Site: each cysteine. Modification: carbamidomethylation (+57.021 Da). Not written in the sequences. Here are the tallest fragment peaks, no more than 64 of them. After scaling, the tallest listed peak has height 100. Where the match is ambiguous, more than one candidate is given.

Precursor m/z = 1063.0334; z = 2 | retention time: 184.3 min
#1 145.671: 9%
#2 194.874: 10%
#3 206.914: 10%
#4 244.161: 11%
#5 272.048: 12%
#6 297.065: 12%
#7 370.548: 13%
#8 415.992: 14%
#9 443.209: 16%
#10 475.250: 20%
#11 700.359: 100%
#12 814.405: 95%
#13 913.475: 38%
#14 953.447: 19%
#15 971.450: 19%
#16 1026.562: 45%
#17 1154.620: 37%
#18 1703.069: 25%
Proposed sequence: VDLDWDNLQLVNPQGAEAK
Estimated confidence: probable
Mods: none
Formula: C93H145N25O32
Error: +1.6 ppm
Matched intensity: 77%
Cleavages seen: 7 of 18
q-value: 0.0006
Order not fixed by the main ion series: V1-D4, W5-L8, P13-Q14, G15-K19
Ion assignments: 443.209 (b4), 475.250 (y5), 700.359 (y7), 814.405 (y8), 913.475 (y9), 953.447 (b8-H2O), 971.450 (b8), 1026.562 (y10), 1154.620 (y11)

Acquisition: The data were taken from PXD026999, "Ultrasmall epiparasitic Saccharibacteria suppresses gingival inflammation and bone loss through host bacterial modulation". Sample organism: Schaalia odontolytica. Sample details: material: cell wall; medium: brain heart infusion (BHI) broth; time: 24 h growth; extract: mutanolysin-released cell wall proteins. Cleaved with trypsin. Acquisition instrument: Orbitrap Fusion.